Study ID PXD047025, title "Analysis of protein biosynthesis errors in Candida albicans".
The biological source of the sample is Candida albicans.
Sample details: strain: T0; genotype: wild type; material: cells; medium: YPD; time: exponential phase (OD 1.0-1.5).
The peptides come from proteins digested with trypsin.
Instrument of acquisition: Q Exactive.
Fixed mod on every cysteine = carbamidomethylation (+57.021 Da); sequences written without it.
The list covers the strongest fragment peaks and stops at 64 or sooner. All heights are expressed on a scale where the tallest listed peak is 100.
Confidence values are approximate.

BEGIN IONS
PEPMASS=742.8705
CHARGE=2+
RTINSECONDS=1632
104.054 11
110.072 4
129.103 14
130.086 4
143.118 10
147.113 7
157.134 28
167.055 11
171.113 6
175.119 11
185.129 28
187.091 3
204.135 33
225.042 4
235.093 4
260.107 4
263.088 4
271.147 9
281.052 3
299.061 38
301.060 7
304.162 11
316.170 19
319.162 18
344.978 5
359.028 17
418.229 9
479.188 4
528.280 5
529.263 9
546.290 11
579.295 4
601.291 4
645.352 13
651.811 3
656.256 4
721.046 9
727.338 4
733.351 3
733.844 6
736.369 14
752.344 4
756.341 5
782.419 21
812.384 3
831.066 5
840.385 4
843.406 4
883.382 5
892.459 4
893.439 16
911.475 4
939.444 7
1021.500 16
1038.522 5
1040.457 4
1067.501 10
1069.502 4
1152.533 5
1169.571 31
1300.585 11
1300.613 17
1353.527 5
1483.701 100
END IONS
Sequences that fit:
* AIMMQQHVQVDGK (prob. 0.99)
Formula: C62H105N19O19S2
Calculated mass: 1483.7276 Da
Precursor mass error: -0.7 ppm
Bonds covered: 10 of 12
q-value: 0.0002
Observed mass: 1483.726 Da
What each peak is:
- 104.054: Imm-M
- 110.072: Imm-H
- 129.103: y1-H2O
- 130.086: y1-NH3
- 147.113: y1
- 157.134: a2
- 185.129: b2
- 204.135: y2
- 235.093: int. MM-CO
- 260.107: int. MQ
- 263.088: int. MM
- 316.170: b3
- 319.162: y3
- 418.229: y4
- 528.280: y5-H2O
- 529.263: y5-NH3
- 546.290: y5
- 645.352: y6
- 782.419: y7
- 840.385: b7
- 892.459: y8-H2O
- 893.439: y8-NH3
- 939.444: b8
- 1021.500: y9-NH3
- 1038.522: y9
- 1067.501: b9
- 1152.533: y10-NH3
- 1169.571: y10
- 1300.613: y11